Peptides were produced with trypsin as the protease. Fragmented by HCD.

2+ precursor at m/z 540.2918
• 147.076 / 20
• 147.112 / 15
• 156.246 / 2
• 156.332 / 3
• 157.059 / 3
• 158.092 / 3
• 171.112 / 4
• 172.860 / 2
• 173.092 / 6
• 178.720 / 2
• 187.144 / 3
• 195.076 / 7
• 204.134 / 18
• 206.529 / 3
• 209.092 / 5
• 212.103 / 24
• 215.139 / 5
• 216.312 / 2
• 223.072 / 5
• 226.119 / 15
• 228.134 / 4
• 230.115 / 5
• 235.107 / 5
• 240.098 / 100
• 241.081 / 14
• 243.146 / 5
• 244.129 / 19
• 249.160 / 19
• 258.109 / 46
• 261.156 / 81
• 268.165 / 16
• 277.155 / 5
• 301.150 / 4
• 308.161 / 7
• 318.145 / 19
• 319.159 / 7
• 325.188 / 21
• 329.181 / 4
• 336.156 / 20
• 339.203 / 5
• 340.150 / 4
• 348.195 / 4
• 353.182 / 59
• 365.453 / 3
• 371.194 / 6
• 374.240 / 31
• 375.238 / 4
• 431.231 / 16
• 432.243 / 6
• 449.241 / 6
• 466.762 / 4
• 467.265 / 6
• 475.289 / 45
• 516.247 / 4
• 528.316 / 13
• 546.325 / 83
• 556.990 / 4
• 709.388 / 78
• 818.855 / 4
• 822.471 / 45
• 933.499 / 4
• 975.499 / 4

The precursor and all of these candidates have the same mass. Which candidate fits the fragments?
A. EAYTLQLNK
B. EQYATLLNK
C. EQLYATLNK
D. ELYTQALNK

Option: C; peptide: EQLYATLNK. b and y ions matched in the spectrum: 3 for A, 5 for B, 9 for C and 3 for D.

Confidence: 99%
Fragment matches:
147.112,y1+
173.092,int(AT)
187.144,int(TL-CO)
215.139,int(TL)
230.115,a2+
235.107,int(YA)
240.098,b2-H2O+
241.081,b2-NH3+
243.146,y2-H2O+
244.129,y2-NH3+
249.160,int(LY-CO)
258.109,b2+
261.156,y2+
277.155,int(LY)
318.145,int(YAT-H2O)
329.181,int(TLN)
336.156,int(YAT)
348.195,int(LYA)
353.182,b3-H2O+
371.194,b3+
374.240,y3+
449.241,int(LYAT)
466.762,y8-H2O++
475.289,y4+
516.247,b4-H2O+
528.316,y5-H2O+
546.325,y5+
709.388,y6+
822.471,y7+
933.499,y8-NH3+
Apparently also in the isolation window: LGGDDGKTEVVDIDGK, 3+, precursor 539.94. Ions: b2+ 171.112, y2+ 204.134, b3+ 228.134, y3+ 319.159, y4+ 432.243, y9+ 975.499